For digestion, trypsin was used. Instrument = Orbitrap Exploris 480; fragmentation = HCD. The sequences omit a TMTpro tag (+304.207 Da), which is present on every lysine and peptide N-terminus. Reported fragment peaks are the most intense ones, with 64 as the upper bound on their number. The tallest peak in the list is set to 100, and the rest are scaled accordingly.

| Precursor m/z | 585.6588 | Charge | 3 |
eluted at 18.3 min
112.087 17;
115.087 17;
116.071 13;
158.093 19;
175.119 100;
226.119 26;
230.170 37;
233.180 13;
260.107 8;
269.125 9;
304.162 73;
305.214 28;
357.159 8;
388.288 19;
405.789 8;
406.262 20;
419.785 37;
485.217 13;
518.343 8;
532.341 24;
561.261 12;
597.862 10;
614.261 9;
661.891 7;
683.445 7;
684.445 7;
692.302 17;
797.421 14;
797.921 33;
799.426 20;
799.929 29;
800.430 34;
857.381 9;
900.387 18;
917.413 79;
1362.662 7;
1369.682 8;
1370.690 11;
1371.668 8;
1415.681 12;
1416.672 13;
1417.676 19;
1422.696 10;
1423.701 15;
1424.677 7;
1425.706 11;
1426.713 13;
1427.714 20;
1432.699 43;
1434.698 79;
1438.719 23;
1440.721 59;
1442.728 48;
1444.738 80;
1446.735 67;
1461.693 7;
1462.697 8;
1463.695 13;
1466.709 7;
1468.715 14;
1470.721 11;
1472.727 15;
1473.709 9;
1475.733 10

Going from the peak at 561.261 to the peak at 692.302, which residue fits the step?
Gap 131.041: methionine (M), residue mass 131.040.

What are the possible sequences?
TKPQMQEER
Chance of being right: 99%

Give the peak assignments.
- imm R-17, 112.087
- y_1-17, 158.093
- y_1, 175.119
- y_2, 304.162
- intact tag, 305.214
- int(PQM), 357.159
- b_1, 406.262
- b_2^2, 419.785
- int(PQMQ), 485.217
- b_4^2, 532.341
- y_4, 561.261
- b_5^2, 597.862
- int(PQMQE), 614.261
- b_6^2, 661.891
- y_5, 692.302
- y_7-17, 900.387
- y_7, 917.413

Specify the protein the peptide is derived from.
U5 small nuclear ribonucleoprotein 200 kDa helicase (SNRNP200, O75643), residues 59 to 67.

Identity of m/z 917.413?
The peak at m/z 917.413 is assigned to y_7, which represents the last 7 residues (PQMQEER), charge 1+.

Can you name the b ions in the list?
b1, b2, b4, b5 and b6.